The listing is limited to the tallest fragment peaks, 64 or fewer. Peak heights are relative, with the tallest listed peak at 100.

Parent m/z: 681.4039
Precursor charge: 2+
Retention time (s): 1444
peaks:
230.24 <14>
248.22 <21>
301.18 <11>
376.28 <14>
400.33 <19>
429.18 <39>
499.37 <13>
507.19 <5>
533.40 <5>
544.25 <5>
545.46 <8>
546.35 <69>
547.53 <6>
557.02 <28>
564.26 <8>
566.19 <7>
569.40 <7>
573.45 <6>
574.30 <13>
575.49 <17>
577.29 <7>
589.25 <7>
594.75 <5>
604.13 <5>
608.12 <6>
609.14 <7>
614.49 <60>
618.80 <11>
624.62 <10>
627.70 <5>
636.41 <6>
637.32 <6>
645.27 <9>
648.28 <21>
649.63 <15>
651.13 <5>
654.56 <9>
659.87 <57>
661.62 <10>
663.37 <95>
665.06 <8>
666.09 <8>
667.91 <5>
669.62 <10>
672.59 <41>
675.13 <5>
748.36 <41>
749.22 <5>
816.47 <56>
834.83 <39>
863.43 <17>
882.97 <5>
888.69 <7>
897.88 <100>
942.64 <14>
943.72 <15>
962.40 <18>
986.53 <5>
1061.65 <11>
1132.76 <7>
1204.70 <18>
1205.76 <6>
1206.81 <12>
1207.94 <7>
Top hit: [TMT6plex]-AVVDSDK[Acetyl]K[TMT6plex]
Match confidence: 0.99
Alternative assignments: -
Modifications: a TMT 6/10/11-plex tag on the N-terminus, acetylation on K7 and a TMT 6/10/11-plex tag on K8 | Theoretical neutral mass: 1360.7968 Da | Backbone bonds with an ion: 6 of 7 | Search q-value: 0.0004 | From protein: Probable ATP-dependent RNA helicase DDX46 (DDX46, Q7L014) | Precursor neutral mass: 1360.793 Da | Residues whose order the peaks leave open: S5-D6
Identified fragments: 376.28: y1, 546.35: y2, 748.36: y4, 863.43: y5, 962.40: y6, 1061.65: y7, 301.18: b1, 400.33: b2, 499.37: b3, 614.49: b4, 816.47: b6, 986.53: b7, 672.59: precursor-18^2, 547.53: y2 M+1, 749.22: y4 M+1

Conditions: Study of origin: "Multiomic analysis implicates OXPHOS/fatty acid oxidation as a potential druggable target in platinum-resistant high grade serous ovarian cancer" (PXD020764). Sample origin: Homo sapiens. Experimental condition: material: cells; health: high grade serous ovarian cancer; extract: acetyl-lysine peptide enrichment (acetylome); multiplexed conditions: cell line pairs (platinum-sensitive and resistant), carboplatin 8 h, 24 h or vehicle, plus bridge channel. The proteins had been digested by trypsin. The mass spectrometer used was Orbitrap Fusion, with CID as the fragmentation method. Fragment tolerance: 0.5 m/z.